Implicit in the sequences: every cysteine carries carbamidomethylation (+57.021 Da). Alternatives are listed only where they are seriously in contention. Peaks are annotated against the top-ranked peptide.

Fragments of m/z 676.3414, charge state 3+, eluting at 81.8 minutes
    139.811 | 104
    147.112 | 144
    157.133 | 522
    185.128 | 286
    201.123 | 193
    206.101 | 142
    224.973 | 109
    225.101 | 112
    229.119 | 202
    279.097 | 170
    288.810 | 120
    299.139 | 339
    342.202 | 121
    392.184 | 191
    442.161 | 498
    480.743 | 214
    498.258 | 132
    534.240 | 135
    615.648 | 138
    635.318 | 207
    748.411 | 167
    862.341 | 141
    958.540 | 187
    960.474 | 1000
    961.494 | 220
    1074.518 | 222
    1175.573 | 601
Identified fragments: 147.112 is y(1), 157.133 is a(2), 185.128 is b(2), 201.123 is internal-DL-CO, 229.119 is internal-DL, 279.097 is internal-YD, 342.202 is internal-DLI, 392.184 is internal-YDL, 442.161 is internal-YYD, 480.743 is y(8)^2, 498.258 is y(4), 635.318 is y(5), 748.411 is y(6), 960.474 is y(8), 1074.518 is y(9), 1175.573 is y(10)
Possible sequences:
- ALYYDLITNPDIHSTYK (0.99)
Molecular formula: C94H139N21O29
Calculated monoisotopic mass: 2026.0048 Da
Precursor mass error: -1.2 ppm
Intensity explained: 74%
Backbone bonds with an ion: 8 of 16
Source protein: Pigment epithelium-derived factor (Serpinf1, P97298)
Location: 106-122
Precursor neutral mass: 2026.002 Da
Order not fixed by the main ion series: A1-L2, Y3-I7, P10-D11, S14-Y16

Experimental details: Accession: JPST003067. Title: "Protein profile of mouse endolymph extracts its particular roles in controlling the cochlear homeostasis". The sample derives from Mus musculus. Sample conditions: strain: C57BL/6J. Digestion of the proteins employed trypsin. These spectra were measured on Q Exactive.